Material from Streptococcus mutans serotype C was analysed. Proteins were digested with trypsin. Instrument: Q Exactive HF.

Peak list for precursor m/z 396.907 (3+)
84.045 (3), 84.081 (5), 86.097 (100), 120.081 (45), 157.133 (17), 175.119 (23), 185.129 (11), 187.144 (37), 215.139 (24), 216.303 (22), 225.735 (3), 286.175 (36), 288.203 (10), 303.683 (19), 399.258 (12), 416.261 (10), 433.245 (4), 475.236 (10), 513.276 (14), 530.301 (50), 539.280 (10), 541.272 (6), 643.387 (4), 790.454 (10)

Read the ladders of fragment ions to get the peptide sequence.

The neutral mass is 1187.699 Da for the 3+ precursor at m/z 396.907.

y series, C-terminal residue first, counted from water plus a proton (19.018):
y1 175.119: +156.101 = R
y2 288.203: +113.084 = L/I
y3 416.261: +128.058 = Q
y4 530.301: +114.040 = N
y5 643.387: +113.086 = L/I
y6 790.454: +147.067 = F
Remainder from the last y ion to MH+: 398.25 = a stretch that the mass alone does not identify

b fragments, read from the N-terminus, starting with one proton (1.007):
b2 215.139: +214.132 = a gap that may be L/I + T (this step gives no order)
b3 286.175: +71.036 = A
b4 399.258: +113.083 = L/I

That gives <214.132>ALFLNQLR; these steps do not settle the rest. Each L may be isoleucine.

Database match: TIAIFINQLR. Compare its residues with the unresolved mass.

Gap 214.132 -> TI (214.132)
Whole peptide: calculated 1187.703 Da, measured 1187.699.

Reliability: firm
Peak labels: [(175.12, "y1 +R"), (288.20, "y2 +L"), (416.26, "y3 +Q"), (530.30, "y4 +N"), (643.39, "y5 +I"), (790.45, "y6 +F"), (215.14, "b2 +TI"), (286.18, "b3 +A"), (399.26, "b4 +I"), (513.28, "y4-NH3"), (187.14, "a2"), (157.13, "int(IA-CO)"), (185.13, "int(IA)"), (84.05, "immonium Q-NH3"), (86.10, "immonium L/I"), (120.08, "immonium F")]